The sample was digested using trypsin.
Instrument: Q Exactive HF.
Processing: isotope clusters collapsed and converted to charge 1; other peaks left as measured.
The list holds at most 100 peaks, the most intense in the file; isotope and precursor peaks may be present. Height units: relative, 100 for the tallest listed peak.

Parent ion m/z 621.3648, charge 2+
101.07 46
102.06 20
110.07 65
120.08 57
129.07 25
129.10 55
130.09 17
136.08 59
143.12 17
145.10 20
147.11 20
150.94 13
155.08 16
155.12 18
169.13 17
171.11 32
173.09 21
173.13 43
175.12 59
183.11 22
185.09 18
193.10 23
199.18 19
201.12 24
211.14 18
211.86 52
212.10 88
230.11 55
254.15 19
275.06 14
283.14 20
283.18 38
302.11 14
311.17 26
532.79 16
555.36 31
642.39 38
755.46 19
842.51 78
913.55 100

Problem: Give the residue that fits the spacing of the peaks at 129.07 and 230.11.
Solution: gap=101.04; residue=threonine (T); residue mass=101.05

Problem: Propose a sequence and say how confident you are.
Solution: GATVASLSPVIAR
P(correct): 99%
Lower-ranked matches: none found

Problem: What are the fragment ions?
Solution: 913.55: y(9), 212.10: b(3)-H2O, 842.51: y(8), 175.12: y(1), 230.11: b(3), 101.07: a(2), 173.13: TV-CO internal, 642.39: y(6), 171.11: VA internal, 555.36: y(5), 311.17: b(4)-H2O, 129.07: b(2), 201.12: TV internal, 183.11: TV-H2O internal, 173.09: AT internal, 145.10: AT-CO internal, 185.09: SP internal, 143.12: VA-CO internal, 155.08: AT-H2O internal